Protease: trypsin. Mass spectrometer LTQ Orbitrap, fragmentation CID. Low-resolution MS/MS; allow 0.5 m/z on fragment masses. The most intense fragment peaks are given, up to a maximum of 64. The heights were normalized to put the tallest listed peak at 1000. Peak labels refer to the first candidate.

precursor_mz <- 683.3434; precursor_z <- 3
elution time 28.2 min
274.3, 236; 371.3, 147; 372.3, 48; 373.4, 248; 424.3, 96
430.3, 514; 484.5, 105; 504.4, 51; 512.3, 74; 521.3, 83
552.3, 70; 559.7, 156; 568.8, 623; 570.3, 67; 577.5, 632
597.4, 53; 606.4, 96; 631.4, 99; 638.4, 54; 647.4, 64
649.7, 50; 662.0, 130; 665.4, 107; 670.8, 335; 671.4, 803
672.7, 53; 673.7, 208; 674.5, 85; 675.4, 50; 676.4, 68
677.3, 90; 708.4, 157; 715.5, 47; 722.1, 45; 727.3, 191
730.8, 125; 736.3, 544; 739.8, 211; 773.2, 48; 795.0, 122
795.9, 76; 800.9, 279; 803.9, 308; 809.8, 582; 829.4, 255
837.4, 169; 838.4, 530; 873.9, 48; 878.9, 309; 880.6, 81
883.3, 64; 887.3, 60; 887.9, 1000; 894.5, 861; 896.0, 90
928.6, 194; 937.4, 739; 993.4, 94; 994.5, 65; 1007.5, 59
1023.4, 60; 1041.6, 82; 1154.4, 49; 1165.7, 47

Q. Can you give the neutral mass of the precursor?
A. 2047.008 Da, the result of (m/z minus 1.00728) times 3.

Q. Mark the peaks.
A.
y2+ 274.3
y3+ 373.4
b4-H2O+ 424.3
y4+ 430.3
y9++ 504.4
b10-H2O++ 512.3
b10++ 521.3
b5-H2O+ 552.3
b11-H2O++ 568.8
b5+ 570.3
y5+ 577.5
b12-H2O++ 597.4
b12++ 606.4
y12-H2O++ 638.4
y12++ 647.4
b13-H2O++ 662.0
b13++ 670.8
y6+ 708.4
b14++ 736.3
y14++ 739.8
y15-H2O++ 795.0
b15-H2O++ 800.9
y15++ 803.9
b15++ 809.8
b16-H2O++ 829.4
y7+ 837.4
b16++ 838.4
b8+ 883.3
b17++ 887.9
y8+ 894.5
y17++ 896.0
b18-H2O++ 928.6
b18++ 937.4
y9+ 1007.5
b10-H2O+ 1023.4
b10+ 1041.6
y11+ 1165.7

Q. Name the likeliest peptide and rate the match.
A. EQALQNAQGTLGEMFGVVR
Chance of being right: 99%
Alternative assignments: -

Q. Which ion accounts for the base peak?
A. For m/z 887.9, the assignment is b17++: the first 17 residues (EQALQNAQGTLGEMFGV), charge 2+.

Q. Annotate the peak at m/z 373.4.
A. m/z 373.4 = y3+; the last 3 residues (VVR), charge 1+.

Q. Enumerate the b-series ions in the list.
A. b5, b8, b10, b12, b13, b14, b15, b16, b17 and b18.